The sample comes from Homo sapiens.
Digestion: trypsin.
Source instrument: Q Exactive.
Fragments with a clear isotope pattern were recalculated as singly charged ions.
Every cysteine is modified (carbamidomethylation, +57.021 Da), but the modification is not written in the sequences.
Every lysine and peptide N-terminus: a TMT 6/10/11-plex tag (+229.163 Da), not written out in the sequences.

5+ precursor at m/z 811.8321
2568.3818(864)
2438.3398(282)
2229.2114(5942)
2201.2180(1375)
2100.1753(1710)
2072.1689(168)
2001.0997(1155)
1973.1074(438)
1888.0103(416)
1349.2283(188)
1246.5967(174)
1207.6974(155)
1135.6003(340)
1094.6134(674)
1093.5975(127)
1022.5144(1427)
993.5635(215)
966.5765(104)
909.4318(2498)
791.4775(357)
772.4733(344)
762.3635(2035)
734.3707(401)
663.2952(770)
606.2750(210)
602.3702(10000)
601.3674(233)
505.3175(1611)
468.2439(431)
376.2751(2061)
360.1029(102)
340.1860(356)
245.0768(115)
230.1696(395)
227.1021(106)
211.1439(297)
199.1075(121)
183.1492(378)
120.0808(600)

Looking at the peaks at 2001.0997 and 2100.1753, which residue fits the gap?
The observed gap, 99.0756, agrees with the residue mass of valine (V), 99.0684.

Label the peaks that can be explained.
120.0808 is F immonium; 183.1492 is int. PL-CO; 199.1075 is int. TP; 211.1439 is int. PL; 227.1021 is int. EP; 230.1696 is intact tag; 245.0768 is int. DE; 340.1860 is int. EPL; 360.1029 is int. DDE; 376.2751 is y1+; 468.2439 is int. PLEQ; 505.3175 is y2+; 602.3702 is y3+; 606.2750 is b3+; 663.2952 is b4+; 734.3707 is a5+; 762.3635 is b5+; 772.4733 is y5+; 909.4318 is b6+; 1022.5144 is b7+; 1135.6003 is b8+; 1246.5967 is y9+; 1888.0103 is b15+; 1973.1074 is a16+; 2001.0997 is b16+; 2072.1689 is a17+; 2100.1753 is b17+; 2201.2180 is a18+; 2229.2114 is b18+; 2568.3818 is b21+

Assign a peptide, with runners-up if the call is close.
CSEGVFLLTTTPRPVIVEPLEQLDDEDGLPEK [99%]

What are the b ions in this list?
b3, b4, b5, b6, b7, b8, b15, b16, b17, b18 and b21.